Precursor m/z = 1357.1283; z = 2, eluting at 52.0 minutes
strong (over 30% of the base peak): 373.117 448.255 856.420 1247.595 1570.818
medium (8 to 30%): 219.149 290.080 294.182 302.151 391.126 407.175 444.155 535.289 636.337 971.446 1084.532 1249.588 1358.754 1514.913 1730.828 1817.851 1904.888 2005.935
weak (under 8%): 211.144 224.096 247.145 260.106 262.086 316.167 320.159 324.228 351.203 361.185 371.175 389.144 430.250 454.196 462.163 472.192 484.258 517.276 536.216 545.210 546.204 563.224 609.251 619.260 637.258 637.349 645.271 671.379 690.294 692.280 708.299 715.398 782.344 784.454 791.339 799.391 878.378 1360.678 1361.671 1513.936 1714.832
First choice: FVC[Carbamidomethyl]ETATSSC[Carbamidomethyl]PLIYLDGYTSPGFK, probability 0.99
Molecular formula: C122H181N27O39S2 | Calculated monoisotopic mass: 2712.2451 Da | Error: -1.1 ppm | Backbone bonds with an ion: 19 of 23 | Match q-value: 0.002 | Source protein: Collagen alpha-1(XII) chain (Col12a1, Q60847) | Organism: Mus musculus | Stretches of unproven order: F1-V2, P11-L12, F23-K24
Explained peaks:
211.144: internal PL
219.149: a2
247.145: b2
260.106: internal VC[Carbamidomethyl]
262.086: internal C[Carbamidomethyl]E-CO
290.080: internal C[Carbamidomethyl]E
294.182: y2
302.151: internal PGF
324.228: internal PLI
351.203: y3
371.175: internal C[Carbamidomethyl]PL
373.117: internal C[Carbamidomethyl]ET-H2O
391.126: internal C[Carbamidomethyl]ET
407.175: b3
448.255: y4
462.163: internal C[Carbamidomethyl]ETA
484.258: internal C[Carbamidomethyl]PLI
517.276: y5-H2O
535.289: y5
536.216: b4
619.260: b5-H2O
636.337: y6
637.258: b5
690.294: b6-H2O
708.299: b6
715.398: internal PLIYLD
791.339: b7-H2O
799.391: y7
856.420: y8
878.378: b8-H2O
971.446: y9
1084.532: y10
1247.595: y11
1360.678: y12
1361.671: y12 isotope
1570.818: y14
1730.828: y15
1904.888: y17
2005.935: y18

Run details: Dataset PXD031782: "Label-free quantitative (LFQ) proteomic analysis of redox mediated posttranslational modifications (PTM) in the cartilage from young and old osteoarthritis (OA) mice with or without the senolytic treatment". Sampled organism(s): Mus musculus. Recorded for this sample: strain: C57BL/6; material: knee joint cartilage; health: osteoarthritis (anterior cruciate ligament transection). The proteins were cleaved with trypsin. For these measurements the instrument was Q Exactive HF.